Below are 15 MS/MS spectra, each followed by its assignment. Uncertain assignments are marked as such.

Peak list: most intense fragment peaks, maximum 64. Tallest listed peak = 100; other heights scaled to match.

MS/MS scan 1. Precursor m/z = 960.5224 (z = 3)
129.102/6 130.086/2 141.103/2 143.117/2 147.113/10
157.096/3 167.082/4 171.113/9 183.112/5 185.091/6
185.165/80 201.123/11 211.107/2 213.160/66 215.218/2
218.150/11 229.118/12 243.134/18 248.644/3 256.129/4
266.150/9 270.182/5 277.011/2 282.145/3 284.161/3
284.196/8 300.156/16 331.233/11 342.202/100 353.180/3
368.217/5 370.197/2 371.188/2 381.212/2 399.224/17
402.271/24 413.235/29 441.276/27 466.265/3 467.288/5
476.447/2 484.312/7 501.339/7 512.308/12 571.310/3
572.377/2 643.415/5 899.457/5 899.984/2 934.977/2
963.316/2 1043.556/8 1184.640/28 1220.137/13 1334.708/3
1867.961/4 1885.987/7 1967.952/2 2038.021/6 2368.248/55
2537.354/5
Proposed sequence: VIEVAPSVSLSPELRDQIC[+71.0371]EAAVALAK, probability 90%
Ion assignments: y1-H2O+ = 129.102, y1-NH3+ = 130.086, int. VA-CO = 143.117, y1+ = 147.113, int. PS-CO = 157.096, int. PS-H2O = 167.082, int. VA = 171.113, int. PS = 185.091, a2+ = 185.165, y2-NH3+ = 201.123, int. EV-H2O = 211.107, b2+ = 213.160, y2+ = 218.150, int. EV = 229.118, int. IE = 243.134, int. APS = 256.129, int. PSV-H2O = 266.150, int. EVA-H2O = 282.145, int. PSV = 284.161, int. VAL = 284.196, int. EVA = 300.156, y3+ = 331.233, b3+ = 342.202, y4+ = 402.271, y5-NH3+ = 484.312, y5+ = 501.339, b5+ = 512.308, int. PSVSLS = 571.310, y6+ = 572.377, y7+ = 643.415, y22++ = 1184.640, y17-NH3+ = 1867.961, y22+ = 2368.248

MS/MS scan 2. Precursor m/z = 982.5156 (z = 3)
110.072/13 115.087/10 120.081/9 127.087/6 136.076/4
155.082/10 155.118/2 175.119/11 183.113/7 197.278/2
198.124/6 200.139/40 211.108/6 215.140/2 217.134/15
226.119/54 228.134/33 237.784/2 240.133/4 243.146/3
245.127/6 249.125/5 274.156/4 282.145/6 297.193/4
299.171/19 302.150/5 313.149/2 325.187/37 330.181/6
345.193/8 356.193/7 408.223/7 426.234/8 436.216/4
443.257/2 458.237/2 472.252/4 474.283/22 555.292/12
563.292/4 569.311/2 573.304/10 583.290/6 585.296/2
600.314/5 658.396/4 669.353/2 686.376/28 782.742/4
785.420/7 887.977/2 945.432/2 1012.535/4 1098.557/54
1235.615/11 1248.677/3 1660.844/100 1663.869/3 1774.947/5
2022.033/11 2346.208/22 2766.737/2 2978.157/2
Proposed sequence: NLAGPFPQVTFIPTGGIHPSEVPDWLR, probability 90%
Ion assignments: H immonium = 110.072, F immonium = 120.081, int. GP-CO = 127.087, int. GP = 155.082, y1+ = 175.119, int. PQ-CO = 198.124, a2+ = 200.139, b2-NH3+ = 211.108, int. PF-CO = 217.134, int. PQ = 226.119, b2+ = 228.134, int. PF = 245.127, int. TF = 249.125, b3-NH3+ = 282.145, b3+ = 299.171, int. GPF = 302.150, int. PTGG = 313.149, int. PQV = 325.187, b4+ = 356.193, int. PQVT = 426.234, b5-NH3+ = 436.216, int. FPQV = 472.252, y3+ = 474.283, int. PTGGIH = 563.292, int. PFPQV = 569.311, int. PQVTF = 573.304, b6-NH3+ = 583.290, b6+ = 600.314, y9+ = 1098.557, y10+ = 1235.615, y15+ = 1660.844, y18+ = 2022.033, y21+ = 2346.208

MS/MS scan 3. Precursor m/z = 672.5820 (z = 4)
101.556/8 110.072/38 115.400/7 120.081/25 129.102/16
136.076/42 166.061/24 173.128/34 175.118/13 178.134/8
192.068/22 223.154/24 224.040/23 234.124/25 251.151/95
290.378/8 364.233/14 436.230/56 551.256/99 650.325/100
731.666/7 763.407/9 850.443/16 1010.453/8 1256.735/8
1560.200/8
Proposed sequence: LHLEEDAGKLTHTGDGYSLVDFNR, probability 90%
Ion assignments: H immonium = 110.072, F immonium = 120.081, Y immonium = 136.076, y1+ = 175.118, a2+ = 223.154, b2+ = 251.151, b3+ = 364.233, y3+ = 436.230, y4+ = 551.256, y5+ = 650.325, y6+ = 763.407, y7+ = 850.443

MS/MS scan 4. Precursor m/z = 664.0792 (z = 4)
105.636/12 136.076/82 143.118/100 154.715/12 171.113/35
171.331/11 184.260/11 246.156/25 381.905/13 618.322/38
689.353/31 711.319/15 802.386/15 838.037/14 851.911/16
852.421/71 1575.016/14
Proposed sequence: QVIGM[+15.9949]ITDRDMKQASPSIFEENK, probability 35%; alternatively QVIGMITDRDM[+15.9949]KQASPSIFEENK, probability 25%; alternatively none of these, probability 40%
These differ only in where the modification sits.
Ion assignments for the first candidate: y12++ = 689.353, b14++ = 802.386

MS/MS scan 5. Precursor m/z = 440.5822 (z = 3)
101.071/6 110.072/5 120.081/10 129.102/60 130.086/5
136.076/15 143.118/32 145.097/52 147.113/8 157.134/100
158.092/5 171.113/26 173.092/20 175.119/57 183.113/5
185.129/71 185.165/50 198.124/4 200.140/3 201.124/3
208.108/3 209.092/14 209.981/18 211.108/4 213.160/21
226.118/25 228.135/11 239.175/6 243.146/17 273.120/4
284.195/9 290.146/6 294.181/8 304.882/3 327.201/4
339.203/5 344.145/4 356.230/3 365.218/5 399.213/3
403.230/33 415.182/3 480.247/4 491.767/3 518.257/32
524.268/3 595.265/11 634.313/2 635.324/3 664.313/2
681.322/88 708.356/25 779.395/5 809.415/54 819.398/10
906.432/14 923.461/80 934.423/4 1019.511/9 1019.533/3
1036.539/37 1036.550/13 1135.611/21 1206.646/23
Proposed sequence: LAVLNKYDIDR, probability 99%
Ion assignments: Y immonium = 136.076, int. AV-CO = 143.118, a2+ = 157.134, y1-NH3+ = 158.092, int. AV = 171.113, y1+ = 175.119, b2+ = 185.129, int. VL-CO = 185.165, int. LN-CO = 200.140, int. VL = 213.160, int. LN = 228.135, int. NK = 243.146, y2-NH3+ = 273.120, b3+ = 284.195, y2+ = 290.146, int. VLN = 327.201, int. DID = 344.145, int. LNK = 356.230, y3+ = 403.230, y4+ = 518.257, y5+ = 681.322, y6+ = 809.415, y7-NH3+ = 906.432, y7+ = 923.461, y8-NH3+ = 1019.511, y8+ = 1036.539, y9+ = 1135.611, y10+ = 1206.646

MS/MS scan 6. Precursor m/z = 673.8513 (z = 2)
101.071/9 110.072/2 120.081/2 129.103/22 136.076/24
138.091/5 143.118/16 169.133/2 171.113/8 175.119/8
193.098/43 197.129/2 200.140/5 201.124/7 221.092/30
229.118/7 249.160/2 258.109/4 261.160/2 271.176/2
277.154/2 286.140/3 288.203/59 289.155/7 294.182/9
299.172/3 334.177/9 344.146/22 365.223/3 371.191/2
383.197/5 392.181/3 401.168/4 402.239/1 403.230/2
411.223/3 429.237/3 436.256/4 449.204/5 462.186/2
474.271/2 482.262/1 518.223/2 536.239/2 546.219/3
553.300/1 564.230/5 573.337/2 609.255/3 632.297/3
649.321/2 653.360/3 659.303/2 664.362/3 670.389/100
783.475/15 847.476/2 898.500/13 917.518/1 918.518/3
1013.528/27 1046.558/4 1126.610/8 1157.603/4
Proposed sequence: GYLDDIPVADIR, probability 99%
Ion assignments: Y immonium = 136.076, int. VA-CO = 143.118, int. PV-CO = 169.133, int. VA = 171.113, y1+ = 175.119, a2+ = 193.098, int. PV = 197.129, int. LD-CO = 201.124, b2+ = 221.092, int. LD = 229.118, int. YL-CO = 249.160, y2-NH3+ = 271.176, int. YL = 277.154, int. VAD = 286.140, y2+ = 288.203, b3+ = 334.177, int. LDD = 344.146, int. YLD = 392.181, y3+ = 403.230, b4+ = 449.204, y4+ = 474.271, a5+ = 536.239, b5-H2O+ = 546.219, b5+ = 564.230, y5+ = 573.337, y6-NH3+ = 653.360, b6-H2O+ = 659.303, y6+ = 670.389, y7+ = 783.475, y8+ = 898.500, y9+ = 1013.528, y10+ = 1126.610

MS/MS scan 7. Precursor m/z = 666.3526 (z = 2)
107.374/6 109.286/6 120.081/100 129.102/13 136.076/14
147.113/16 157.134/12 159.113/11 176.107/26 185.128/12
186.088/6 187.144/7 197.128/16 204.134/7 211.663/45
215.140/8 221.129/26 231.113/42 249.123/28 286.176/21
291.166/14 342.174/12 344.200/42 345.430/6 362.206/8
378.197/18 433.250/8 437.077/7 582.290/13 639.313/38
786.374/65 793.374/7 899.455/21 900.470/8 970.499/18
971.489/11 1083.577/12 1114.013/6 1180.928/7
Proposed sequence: FTLALFGGFSSGK, probability 99%
Ion assignments: F immonium = 120.081, y1-H2O+ = 129.102, y1+ = 147.113, int. LA-CO = 157.134, int. LA = 185.128, int. TL-CO = 187.144, int. TL-H2O = 197.128, y2+ = 204.134, int. TL = 215.140, a2+ = 221.129, b2-H2O+ = 231.113, b2+ = 249.123, int. TLA = 286.176, y3+ = 291.166, b3-H2O+ = 344.200, b3+ = 362.206, y4+ = 378.197, b4+ = 433.250, y6+ = 582.290, y7+ = 639.313, y8+ = 786.374, y9+ = 899.455, y10+ = 970.499, y11+ = 1083.577

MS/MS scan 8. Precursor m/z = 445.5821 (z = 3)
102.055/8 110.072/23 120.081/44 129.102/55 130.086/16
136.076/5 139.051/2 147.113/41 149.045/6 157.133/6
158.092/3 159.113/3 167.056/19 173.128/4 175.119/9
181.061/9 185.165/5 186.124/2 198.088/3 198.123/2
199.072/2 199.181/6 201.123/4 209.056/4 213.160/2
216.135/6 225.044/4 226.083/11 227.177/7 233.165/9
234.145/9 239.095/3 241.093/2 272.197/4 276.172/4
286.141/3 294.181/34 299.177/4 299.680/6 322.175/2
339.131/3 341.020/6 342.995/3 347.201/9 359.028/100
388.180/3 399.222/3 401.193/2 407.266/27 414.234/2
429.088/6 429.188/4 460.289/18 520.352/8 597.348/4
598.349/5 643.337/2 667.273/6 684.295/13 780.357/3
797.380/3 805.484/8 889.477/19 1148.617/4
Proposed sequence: ENASKGDLILFK, probability 90%
Ion assignments: a1+ = 102.055, F immonium = 120.081, y1-H2O+ = 129.102, y1-NH3+ = 130.086, y1+ = 147.113, b2-H2O+ = 226.083, y2-H2O+ = 276.172, int. GDL = 286.141, y2+ = 294.181, int. SKGD = 388.180, int. GDLI = 399.222, y3+ = 407.266, int. KGDL = 414.234, y4+ = 520.352, b7-H2O+ = 684.295, b8-H2O+ = 797.380, y7+ = 805.484

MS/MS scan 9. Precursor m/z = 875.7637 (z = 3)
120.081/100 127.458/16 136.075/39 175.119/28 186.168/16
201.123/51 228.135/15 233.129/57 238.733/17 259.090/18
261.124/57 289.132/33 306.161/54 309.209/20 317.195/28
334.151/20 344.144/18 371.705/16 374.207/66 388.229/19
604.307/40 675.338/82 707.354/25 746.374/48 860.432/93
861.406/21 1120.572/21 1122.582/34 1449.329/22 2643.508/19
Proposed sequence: WFPYLPSVQNDGTFLNAASEAAAR, probability 90%
Ion assignments: F immonium = 120.081, Y immonium = 136.075, y1+ = 175.119, int. VQ = 228.135, int. PY-CO = 233.129, int. PY = 261.124, a2+ = 306.161, y3+ = 317.195, b2+ = 334.151, int. PYL = 374.207, y4+ = 388.229, y6+ = 604.307, y7+ = 675.338, b5+ = 707.354, y8+ = 746.374, y9+ = 860.432, y11+ = 1120.572

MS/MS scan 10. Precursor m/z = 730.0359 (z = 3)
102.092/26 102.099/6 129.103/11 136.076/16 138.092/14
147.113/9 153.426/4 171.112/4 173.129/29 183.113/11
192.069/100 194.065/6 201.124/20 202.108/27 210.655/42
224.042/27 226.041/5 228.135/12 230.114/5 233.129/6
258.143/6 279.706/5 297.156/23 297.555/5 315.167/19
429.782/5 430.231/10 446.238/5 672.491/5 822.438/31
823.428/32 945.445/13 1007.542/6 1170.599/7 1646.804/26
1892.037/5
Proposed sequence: GGISIDPYTNYGKPGTKYEK, probability 90%
Ion assignments: y1-H2O+ = 129.103, Y immonium = 136.076, y1+ = 147.113, b3+ = 228.135, y2-H2O+ = 258.143, b4-H2O+ = 297.156, b4+ = 315.167, int. YGKP = 446.238, y7+ = 822.438, y9+ = 1007.542

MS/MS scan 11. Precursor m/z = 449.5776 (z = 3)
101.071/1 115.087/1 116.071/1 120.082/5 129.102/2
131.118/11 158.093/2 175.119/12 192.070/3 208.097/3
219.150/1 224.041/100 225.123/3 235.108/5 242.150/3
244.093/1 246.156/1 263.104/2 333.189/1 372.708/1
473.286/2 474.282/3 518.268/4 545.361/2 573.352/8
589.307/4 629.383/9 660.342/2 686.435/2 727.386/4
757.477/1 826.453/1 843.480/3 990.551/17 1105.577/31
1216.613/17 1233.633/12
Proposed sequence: LQDFVDRNLAR, probability 99%
Ion assignments: Q immonium = 101.071, F immonium = 120.082, y1-NH3+ = 158.093, y1+ = 175.119, b2-NH3+ = 225.123, int. DF-CO = 235.108, b2+ = 242.150, int. QD = 244.093, y2+ = 246.156, int. DF = 263.104, y6++ = 372.708, y4+ = 473.286, y5+ = 629.383, y6-NH3+ = 727.386, y7-NH3+ = 826.453, y7+ = 843.480, y8+ = 990.551, y9+ = 1105.577, y10-NH3+ = 1216.613, y10+ = 1233.633

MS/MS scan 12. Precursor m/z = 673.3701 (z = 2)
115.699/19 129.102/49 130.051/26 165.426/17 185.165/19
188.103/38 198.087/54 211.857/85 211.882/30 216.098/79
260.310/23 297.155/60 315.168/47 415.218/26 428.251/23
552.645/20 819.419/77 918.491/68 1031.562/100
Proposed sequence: NTVLVTDEGAAKK, probability 90%
Ion assignments: y1-H2O+ = 129.102, a2+ = 188.103, b2-H2O+ = 198.087, b2+ = 216.098, b3-H2O+ = 297.155, b3+ = 315.168, b4+ = 428.251, y8+ = 819.419, y9+ = 918.491, y10+ = 1031.562

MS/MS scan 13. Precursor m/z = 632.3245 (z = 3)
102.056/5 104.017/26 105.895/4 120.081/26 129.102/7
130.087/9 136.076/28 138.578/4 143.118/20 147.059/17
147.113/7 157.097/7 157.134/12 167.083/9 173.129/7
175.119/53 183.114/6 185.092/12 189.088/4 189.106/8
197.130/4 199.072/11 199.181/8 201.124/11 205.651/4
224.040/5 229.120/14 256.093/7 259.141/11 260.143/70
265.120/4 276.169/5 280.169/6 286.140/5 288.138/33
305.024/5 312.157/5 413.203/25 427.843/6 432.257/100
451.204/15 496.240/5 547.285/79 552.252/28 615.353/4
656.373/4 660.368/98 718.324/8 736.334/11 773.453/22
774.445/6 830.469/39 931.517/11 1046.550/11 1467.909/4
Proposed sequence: C[+71.0371]IYTPSLDTGILDGVTR, probability 90%
Ion assignments: int. GV-CO = 129.102, Y immonium = 136.076, a1+ = 147.059, int. GV = 157.097, int. PS-H2O = 167.083, int. SL-CO = 173.129, y1+ = 175.119, int. SL-H2O = 183.114, int. PS = 185.092, int. SL = 201.124, int. LD = 229.120, y2-NH3+ = 259.141, a2+ = 260.143, int. YT = 265.120, y2+ = 276.169, int. TPS = 286.140, b2+ = 288.138, int. PSLD = 413.203, y4+ = 432.257, b3+ = 451.204, y5+ = 547.285, b4+ = 552.252, y6+ = 660.368, b6-H2O+ = 718.324, b6+ = 736.334, y7+ = 773.453, y8+ = 830.469, y9+ = 931.517, y10+ = 1046.550

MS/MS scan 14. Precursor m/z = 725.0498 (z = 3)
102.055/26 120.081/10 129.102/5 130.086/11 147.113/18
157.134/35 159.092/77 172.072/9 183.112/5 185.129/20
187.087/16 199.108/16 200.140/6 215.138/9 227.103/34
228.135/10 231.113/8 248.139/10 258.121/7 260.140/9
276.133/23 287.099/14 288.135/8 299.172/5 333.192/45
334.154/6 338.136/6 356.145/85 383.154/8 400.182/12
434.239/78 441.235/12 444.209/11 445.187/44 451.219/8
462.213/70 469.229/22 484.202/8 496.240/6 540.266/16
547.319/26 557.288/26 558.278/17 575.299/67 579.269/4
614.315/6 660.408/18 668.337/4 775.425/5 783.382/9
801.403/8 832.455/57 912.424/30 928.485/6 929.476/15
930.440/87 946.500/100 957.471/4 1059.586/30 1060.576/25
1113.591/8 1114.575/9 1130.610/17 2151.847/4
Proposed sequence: QFWLPEEIALNGDLLTWK, probability 99%
Ion assignments: E immonium = 102.055, F immonium = 120.081, y1-H2O+ = 129.102, y1-NH3+ = 130.086, y1+ = 147.113, int. IA-CO = 157.134, W immonium = 159.092, int. NG = 172.072, int. IA = 185.129, int. PE-CO = 199.108, int. LN-CO = 200.140, int. LT = 215.138, int. PE = 227.103, int. LN = 228.135, a2+ = 248.139, b2-H2O+ = 258.121, int. TW-CO = 260.140, b2+ = 276.133, int. NGD = 287.099, int. TW = 288.135, int. ALN = 299.172, y2+ = 333.192, int. FW = 334.154, int. PEE-H2O = 338.136, int. PEE = 356.145, int. LNGD = 400.182, y3+ = 434.239, b3-H2O+ = 444.209, b3-NH3+ = 445.187, b3+ = 462.213, int. LPEE = 469.229, int. PEEIA = 540.266, y4+ = 547.319, b4-H2O+ = 557.288, b4-NH3+ = 558.278, b4+ = 575.299, y5+ = 660.408, y6+ = 775.425, b6-H2O+ = 783.382, b6+ = 801.403, y7+ = 832.455, b7-H2O+ = 912.424, y8-H2O+ = 928.485, y8-NH3+ = 929.476, b7+ = 930.440, y8+ = 946.500, y9+ = 1059.586, y10-NH3+ = 1113.591, y10+ = 1130.610

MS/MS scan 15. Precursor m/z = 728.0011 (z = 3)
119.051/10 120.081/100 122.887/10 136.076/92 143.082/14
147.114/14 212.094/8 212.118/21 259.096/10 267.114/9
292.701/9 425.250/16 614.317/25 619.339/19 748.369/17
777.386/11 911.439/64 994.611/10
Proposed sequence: KNELEYFESMYEEEITK, probability 90%
Ion assignments: F immonium = 120.081, Y immonium = 136.076, y1+ = 147.114, int. EE = 259.096, b5+ = 614.317, y5+ = 619.339, y6+ = 748.369, b6+ = 777.386, y7+ = 911.439

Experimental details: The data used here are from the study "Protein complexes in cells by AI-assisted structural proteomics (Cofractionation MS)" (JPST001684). Biological source: Bacillus subtilis subsp. subtilis str. 168. The study maps protein–protein interactions in Bacillus subtilis by combining in-cell crosslinking MS, co-fractionation MS and AlphaFold-Multimer structure prediction. In this co-fractionation dataset, lysates of cells crosslinked in vivo with DSSO and of untreated cells (three replicates each) were separated by size exclusion chromatography and fractions analysed by label-free LC-MS/MS to compare co-elution profiles. Protein digestion was performed with trypsin. For these measurements the instrument was Q Exactive.